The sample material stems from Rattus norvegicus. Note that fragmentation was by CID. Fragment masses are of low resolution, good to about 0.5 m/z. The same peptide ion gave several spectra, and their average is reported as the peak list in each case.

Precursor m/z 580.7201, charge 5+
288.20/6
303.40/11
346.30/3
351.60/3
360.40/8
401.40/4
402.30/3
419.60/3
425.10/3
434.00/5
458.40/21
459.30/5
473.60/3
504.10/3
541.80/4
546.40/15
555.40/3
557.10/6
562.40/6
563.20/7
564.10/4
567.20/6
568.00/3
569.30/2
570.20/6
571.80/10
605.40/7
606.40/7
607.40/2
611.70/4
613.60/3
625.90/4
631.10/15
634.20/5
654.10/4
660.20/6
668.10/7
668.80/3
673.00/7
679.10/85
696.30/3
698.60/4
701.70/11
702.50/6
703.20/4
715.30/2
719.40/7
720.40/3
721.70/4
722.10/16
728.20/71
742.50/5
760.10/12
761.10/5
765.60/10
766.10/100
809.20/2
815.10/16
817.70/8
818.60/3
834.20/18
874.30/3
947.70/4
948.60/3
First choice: SKDFQLFGSPLGKDLLFKDSAFGLLR
Reliability: 99%
PTMs: none | Molecular formula: C136H211N33O37 | Calculated monoisotopic mass: 2898.5644 Da | Bond coverage: 8 of 25 | Taxon: Rattus norvegicus
Ion assignments:
288.20/6 "y2"
303.40/11 "y5²⁺"
346.30/3 "?"
351.60/3 "?"
360.40/8 "?"
401.40/4 "y3"
402.30/3 "?"
419.60/3 "?"
425.10/3 "?"
434.00/5 "?"
458.40/21 "y4"
459.30/5 "y4 isotope"
473.60/3 "?"
504.10/3 "?"
541.80/4 "?"
546.40/15 "?"
555.40/3 "?"
557.10/6 "?"
562.40/6 "?"
563.20/7 "?"
564.10/4 "?"
567.20/6 "?"
568.00/3 "?"
569.30/2 "?"
570.20/6 "?"
571.80/10 "?"
605.40/7 "y5"
606.40/7 "?"
607.40/2 "?"
611.70/4 "?"
613.60/3 "?"
625.90/4 "?"
631.10/15 "y17³⁺"
634.20/5 "?"
654.10/4 "?"
660.20/6 "?"
668.10/7 "?"
668.80/3 "?"
673.00/7 "?"
679.10/85 "y19³⁺"
696.30/3 "?"
698.60/4 "?"
701.70/11 "?"
702.50/6 "?"
703.20/4 "?"
715.30/2 "?"
719.40/7 "b6"
720.40/3 "b6 isotope"
721.70/4 "?"
722.10/16 "y20-H2O³⁺ or y20-NH3³⁺"
728.20/71 "y20³⁺"
742.50/5 "?"
760.10/12 "?"
761.10/5 "?"
765.60/10 "y21³⁺"
766.10/100 "?"
809.20/2 "?"
815.10/16 "b22³⁺"
817.70/8 "?"
818.60/3 "?"
834.20/18 "b23³⁺"
874.30/3 "?"
947.70/4 "?"
948.60/3 "?"